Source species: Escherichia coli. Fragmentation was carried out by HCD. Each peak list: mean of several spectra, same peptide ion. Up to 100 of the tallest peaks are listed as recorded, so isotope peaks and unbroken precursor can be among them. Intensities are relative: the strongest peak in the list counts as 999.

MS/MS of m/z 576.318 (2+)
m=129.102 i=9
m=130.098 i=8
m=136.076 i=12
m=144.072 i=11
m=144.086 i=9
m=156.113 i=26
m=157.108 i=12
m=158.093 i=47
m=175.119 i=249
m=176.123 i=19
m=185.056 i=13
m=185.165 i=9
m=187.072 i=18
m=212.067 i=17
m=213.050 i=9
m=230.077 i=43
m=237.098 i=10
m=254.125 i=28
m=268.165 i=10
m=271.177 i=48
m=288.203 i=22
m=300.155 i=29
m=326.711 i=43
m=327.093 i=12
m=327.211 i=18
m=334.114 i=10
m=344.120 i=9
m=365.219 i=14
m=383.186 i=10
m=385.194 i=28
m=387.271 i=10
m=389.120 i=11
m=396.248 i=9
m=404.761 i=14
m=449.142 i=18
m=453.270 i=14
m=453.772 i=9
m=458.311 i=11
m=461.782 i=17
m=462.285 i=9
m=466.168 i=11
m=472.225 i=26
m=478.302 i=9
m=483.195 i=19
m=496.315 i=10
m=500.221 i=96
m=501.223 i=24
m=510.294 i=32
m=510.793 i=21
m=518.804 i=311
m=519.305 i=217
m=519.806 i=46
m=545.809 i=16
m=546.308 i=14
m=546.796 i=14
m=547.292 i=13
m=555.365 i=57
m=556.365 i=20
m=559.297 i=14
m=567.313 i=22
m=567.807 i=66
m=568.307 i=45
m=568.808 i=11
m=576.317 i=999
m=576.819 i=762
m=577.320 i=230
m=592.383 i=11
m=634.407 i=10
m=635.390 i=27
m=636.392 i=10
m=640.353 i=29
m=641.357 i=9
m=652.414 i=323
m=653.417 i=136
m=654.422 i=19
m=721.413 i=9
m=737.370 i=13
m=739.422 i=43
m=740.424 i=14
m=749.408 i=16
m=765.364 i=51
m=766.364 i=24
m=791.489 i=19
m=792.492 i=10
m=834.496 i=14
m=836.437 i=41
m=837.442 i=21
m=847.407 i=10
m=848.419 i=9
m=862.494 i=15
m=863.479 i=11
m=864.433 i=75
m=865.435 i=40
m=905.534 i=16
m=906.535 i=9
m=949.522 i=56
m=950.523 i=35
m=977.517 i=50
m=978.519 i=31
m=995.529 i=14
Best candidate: DNNRPPAVLR (confident)
Molecular formula: C48H82N18O15 | Calculated monoisotopic mass: 1150.6207 Da | Protein match: Fructose-bisphosphate aldolase class 1 (fbaB, P0A991) | Species: Escherichia coli
Labelled peaks: 157.11 = y1-H2O | 158.09 = y1-NH3 | 175.12 = y1 | 176.12 = y1 M+1 | 212.07 = b2-H2O | 213.05 = b2-NH3 | 230.08 = b2 | 268.17 = PAV internal | 271.18 = y2-NH3 | 288.20 = y2 | 326.71 = y6^2+ | 327.09 = b3-NH3 | 327.21 = y6^2+ M+1 | 344.12 = b3 | 365.22 = PPAV internal | 383.19 = b7^2+ | 385.19 = NNR internal | 387.27 = y3 | 396.25 = y7-NH3^2+ | 404.76 = y7^2+ | 453.27 = y8-NH3^2+ | 453.77 = y8-NH3^2+ M+1 | 458.31 = y4 | 461.78 = y8^2+ | 462.29 = y8^2+ M+1 | 472.23 = a4 | 478.30 = PPAVL internal | 483.20 = b4-NH3 | 500.22 = b4 | 501.22 = b4 M+1 | 510.29 = y9-NH3^2+ | 510.79 = y9-NH3^2+ M+1 | 518.80 = y9^2+ | 519.31 = y9^2+ M+1 | 519.81 = y9^2+ M+2 | 555.37 = y5 | 556.37 = y5 M+1 | 567.31 = precursor-H2O^2+ | 567.81 = precursor-NH3^2+ | 568.31 = precursor-NH3^2+ M+1 | 568.81 = precursor-NH3^2+ M+2 | 576.32 = precursor^2+ | 576.82 = precursor^2+ M+1 | 577.32 = precursor^2+ M+2 | 635.39 = y6-NH3 | 636.39 = y6-NH3 M+1 | 652.41 = y6 | 653.42 = y6 M+1 | 654.42 = y6 M+2 | 737.37 = a7 | 765.36 = b7 | 766.36 = b7 M+1 | 791.49 = y7-NH3 | 792.49 = y7-NH3 M+1 | 836.44 = a8 | 837.44 = a8 M+1 | 847.41 = b8-NH3 | 848.42 = b8-NH3 M+1 | 864.43 = b8 | 865.44 = b8 M+1 | 905.53 = y8-NH3 | 906.54 = y8-NH3 M+1 | 949.52 = a9 | 950.52 = a9 M+1 | 977.52 = b9 | 978.52 = b9 M+1